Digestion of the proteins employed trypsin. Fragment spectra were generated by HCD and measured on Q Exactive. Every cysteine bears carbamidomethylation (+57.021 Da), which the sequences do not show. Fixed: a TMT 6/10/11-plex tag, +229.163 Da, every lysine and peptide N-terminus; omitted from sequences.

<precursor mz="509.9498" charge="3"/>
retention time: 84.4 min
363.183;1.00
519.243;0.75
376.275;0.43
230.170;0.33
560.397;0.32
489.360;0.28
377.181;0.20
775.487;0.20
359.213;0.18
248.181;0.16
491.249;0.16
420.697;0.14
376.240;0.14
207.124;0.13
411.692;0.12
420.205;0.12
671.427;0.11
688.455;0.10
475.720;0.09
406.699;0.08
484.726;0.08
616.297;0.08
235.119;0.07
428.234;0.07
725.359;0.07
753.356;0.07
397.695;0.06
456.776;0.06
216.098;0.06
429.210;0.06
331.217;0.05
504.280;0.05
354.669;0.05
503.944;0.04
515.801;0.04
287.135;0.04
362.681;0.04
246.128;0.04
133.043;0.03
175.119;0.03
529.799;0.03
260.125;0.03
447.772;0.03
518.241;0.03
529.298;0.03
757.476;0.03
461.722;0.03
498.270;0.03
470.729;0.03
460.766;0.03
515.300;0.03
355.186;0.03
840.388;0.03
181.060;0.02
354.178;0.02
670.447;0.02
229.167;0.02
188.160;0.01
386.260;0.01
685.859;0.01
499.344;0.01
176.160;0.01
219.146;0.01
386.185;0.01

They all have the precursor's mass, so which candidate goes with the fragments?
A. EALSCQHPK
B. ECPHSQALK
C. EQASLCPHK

The answer is B.

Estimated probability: 99%
Explained peaks: 376.275 y1, 489.360 y2, 560.397 y3, 688.455 y4, 775.487 y5, 456.776 y6++, 359.213 b1, 519.243 b2, 616.297 b3, 753.356 b4, 377.181 b4++, 840.388 b5, 420.697 b5++, 484.726 b6++, 670.447 y4-H2O, 671.427 y4-NH3, 757.476 y5-H2O, 447.772 y6-H2O++, 411.692 b5-H2O++, 475.720 b6-H2O++, 331.217 a1, 491.249 a2, 725.359 a4, 503.944 prec-H2O+++, 207.124 PH-CO internal, 216.098 SQ internal, 235.119 PH internal, 287.135 SQA internal, 133.043 immonium C(cam), 230.170 whole tag, 504.280 prec-H2O+++ M+1